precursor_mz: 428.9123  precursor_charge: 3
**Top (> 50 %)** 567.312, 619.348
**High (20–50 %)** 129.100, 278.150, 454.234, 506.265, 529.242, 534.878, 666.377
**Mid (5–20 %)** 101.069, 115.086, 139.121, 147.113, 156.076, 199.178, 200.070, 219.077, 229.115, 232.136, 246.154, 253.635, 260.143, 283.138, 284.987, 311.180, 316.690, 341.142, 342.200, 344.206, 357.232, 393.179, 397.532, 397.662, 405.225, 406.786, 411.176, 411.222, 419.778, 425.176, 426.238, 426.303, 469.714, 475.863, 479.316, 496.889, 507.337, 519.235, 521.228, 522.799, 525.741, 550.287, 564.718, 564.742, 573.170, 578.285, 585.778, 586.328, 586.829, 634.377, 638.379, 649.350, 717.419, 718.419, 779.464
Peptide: IPDQLVILDMK - confident, 99%
Modified residues: none
Calculated monoisotopic mass: 1283.7159 Da
Cleavages seen: 8 of 10
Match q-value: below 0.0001
Source protein: Transmembrane emp24 domain-containing protein 10 (TMED10, P49755)
Residues whose order the peaks leave open: P2-Q4
Peak labels:
  567.312 b5
  619.348 y5
  454.234 b4
  506.265 y4
  278.150 y2
  666.377 b6
  147.113 y1
  341.142 internal-PDQ
  229.115 internal-LD
  779.464 b7
  550.287 b5-NH3
  718.419 y6
  253.635 y4²⁺
  393.179 y3
  342.200 internal-ILD
  260.143 y2-H2O
  586.829 y10²⁺ iso1
  649.350 b6-NH3
  586.328 y10²⁺

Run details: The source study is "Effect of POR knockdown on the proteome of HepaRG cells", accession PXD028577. This one is from Homo sapiens. Sample conditions: strain: HepaRG; material: differentiated HepaRG cells. Proteins were cut into peptides with trypsin. Measurements were performed with 6550 iFunnel Q-TOF LC/MS as the instrument.